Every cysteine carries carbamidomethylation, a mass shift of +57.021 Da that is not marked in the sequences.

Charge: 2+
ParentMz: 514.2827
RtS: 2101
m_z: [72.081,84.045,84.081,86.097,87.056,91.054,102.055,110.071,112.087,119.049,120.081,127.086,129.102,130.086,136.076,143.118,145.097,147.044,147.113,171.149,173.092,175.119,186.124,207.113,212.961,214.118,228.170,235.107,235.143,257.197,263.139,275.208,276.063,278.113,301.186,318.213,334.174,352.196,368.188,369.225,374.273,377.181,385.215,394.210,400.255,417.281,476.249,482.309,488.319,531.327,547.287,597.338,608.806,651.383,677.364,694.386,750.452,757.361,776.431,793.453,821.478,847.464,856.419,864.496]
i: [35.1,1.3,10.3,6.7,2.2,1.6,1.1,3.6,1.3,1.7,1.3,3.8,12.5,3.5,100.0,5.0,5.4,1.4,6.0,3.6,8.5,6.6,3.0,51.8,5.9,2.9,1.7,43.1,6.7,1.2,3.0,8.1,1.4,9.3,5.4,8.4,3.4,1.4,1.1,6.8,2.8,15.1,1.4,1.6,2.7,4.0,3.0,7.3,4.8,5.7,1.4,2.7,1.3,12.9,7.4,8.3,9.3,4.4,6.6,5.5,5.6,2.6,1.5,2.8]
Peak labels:
imm Y	136.08
a2+	207.11
b2+	235.11
imm V	72.08
int(VYN)	377.18
y1-H2O+	129.10
imm K-NH3	84.08
int(YN)	278.11
y2+	318.21
y5+	694.39
y5-NH3+	677.36
int(VY-CO)	235.14
y6-NH3+	776.43
y1+	147.11
y4+	531.33
y6+	793.45
y2-NH3+	301.19
y3+	417.28
y1-NH3+	130.09
b3+	334.17
int(NV-CO)	186.12
int(VY)	263.14
int(VYNV)	476.25
int(NV)	214.12
y7+	864.50
y3-NH3+	400.26
y7-NH3+	847.46
imm N	87.06
Candidates, best first: {"YAVYNVK[+43.0058]K": 0.90}
Mods: carbamylation on K7 | Molecular formula: C48H74N12O13 | Theoretical neutral mass: 1026.5498 Da | Precursor mass error: +1.0 ppm | Matched intensity: 73% | Cleavages seen: 7 of 7 | From protein: ADF-H domain-containing protein (DPMN_093834, A0A9D4R1D6)

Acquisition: Source organism: Dreissena polymorpha. Enzyme: trypsin. Tandem mass spectra were obtained on Q Exactive HF.